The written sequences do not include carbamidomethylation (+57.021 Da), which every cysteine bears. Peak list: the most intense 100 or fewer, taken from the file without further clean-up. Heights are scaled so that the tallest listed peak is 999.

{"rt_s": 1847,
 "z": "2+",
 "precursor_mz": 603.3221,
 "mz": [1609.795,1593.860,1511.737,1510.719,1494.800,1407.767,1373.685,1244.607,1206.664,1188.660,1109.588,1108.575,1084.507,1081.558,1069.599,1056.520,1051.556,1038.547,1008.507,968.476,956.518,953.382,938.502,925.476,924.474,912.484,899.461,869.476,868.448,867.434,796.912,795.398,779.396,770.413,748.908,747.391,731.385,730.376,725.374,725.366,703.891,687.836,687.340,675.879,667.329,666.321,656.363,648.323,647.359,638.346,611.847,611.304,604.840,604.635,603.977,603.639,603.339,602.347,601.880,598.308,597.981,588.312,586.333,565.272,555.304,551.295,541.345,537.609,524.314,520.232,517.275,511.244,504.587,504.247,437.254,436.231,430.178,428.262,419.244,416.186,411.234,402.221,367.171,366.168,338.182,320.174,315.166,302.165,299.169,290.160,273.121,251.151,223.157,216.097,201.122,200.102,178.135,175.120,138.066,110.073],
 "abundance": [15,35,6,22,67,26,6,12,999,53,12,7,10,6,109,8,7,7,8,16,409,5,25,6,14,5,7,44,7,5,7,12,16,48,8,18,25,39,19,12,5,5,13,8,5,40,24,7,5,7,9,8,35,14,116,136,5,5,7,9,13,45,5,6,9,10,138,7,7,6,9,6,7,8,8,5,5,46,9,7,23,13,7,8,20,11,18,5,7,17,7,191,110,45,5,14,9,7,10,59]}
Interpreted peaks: 110.073 H immonium, 175.120 y1, 299.169 b3, 320.174 y2-H2O, 338.182 y2, 419.244 y3-H2O, 436.231 b4, 437.254 y3, 770.413 y6, 868.448 b8
Rank 1: LGQHLYGVYR
Confidence: 60%
Runners-up: nothing close

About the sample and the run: The protein sample was treated with trypsin for digestion.